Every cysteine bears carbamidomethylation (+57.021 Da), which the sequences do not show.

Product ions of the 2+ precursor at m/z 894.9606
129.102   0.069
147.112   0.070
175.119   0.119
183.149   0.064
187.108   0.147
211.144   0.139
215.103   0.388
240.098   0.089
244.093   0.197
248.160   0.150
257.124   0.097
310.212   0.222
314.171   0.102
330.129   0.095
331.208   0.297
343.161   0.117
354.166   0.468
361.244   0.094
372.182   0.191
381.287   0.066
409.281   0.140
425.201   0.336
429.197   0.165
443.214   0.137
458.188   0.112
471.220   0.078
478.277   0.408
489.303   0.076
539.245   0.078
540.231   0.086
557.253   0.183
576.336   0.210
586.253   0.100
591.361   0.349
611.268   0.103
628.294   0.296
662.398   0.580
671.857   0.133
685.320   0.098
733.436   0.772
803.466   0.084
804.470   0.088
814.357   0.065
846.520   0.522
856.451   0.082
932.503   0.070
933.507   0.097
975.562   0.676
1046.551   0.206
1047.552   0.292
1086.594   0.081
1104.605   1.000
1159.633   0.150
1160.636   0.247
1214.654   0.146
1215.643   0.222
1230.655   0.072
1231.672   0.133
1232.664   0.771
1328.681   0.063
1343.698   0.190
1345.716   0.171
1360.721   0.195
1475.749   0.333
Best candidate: VDVDQQEELAALFGVR
Estimated confidence: very high, 99%
PTMs: none
Calculated mass: 1787.9054 Da
Precursor error: +0.7 ppm
Matched intensity: 66%
Bond coverage: 13 of 15
Taxon: Segatella baroniae
Observed mass: 1787.907 Da
Residues whose order the peaks leave open: V1-D2, G14-V15
What each peak is:
* 175.119 = y(1)
* 187.108 = a(2)
* 215.103 = b(2)
* 244.093 = int. DQ
* 257.124 = int. QQ
* 314.171 = b(3)
* 330.129 = int. DVD
* 331.208 = y(3)
* 343.161 = int. VDQ
* 429.197 = b(4)
* 443.214 = int. EELA
* 458.188 = int. DVDQ
* 471.220 = int. VDQQ
* 478.277 = y(4)
* 539.245 = b(5)-H2O
* 540.231 = b(5)-NH3
* 557.253 = b(5)
* 591.361 = y(5)
* 662.398 = y(6)
* 671.857 = y(12)-H2O++
* 685.320 = b(6)
* 733.436 = y(7)
* 814.357 = b(7)
* 846.520 = y(8)
* 975.562 = y(9)
* 1086.594 = y(10)-H2O
* 1104.605 = y(10)
* 1214.654 = y(11)-H2O
* 1215.643 = y(11)-NH3
* 1232.664 = y(11)
* 1343.698 = y(12)-NH3
* 1360.721 = y(12)
* 1475.749 = y(13)

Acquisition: Taxonomy: Segatella baroniae B14. Recorded for this sample: strain: B14; material: cells; medium: M2-B. The proteins underwent trypsin digestion. Data were collected with HCD fragmentation on Q Exactive HF.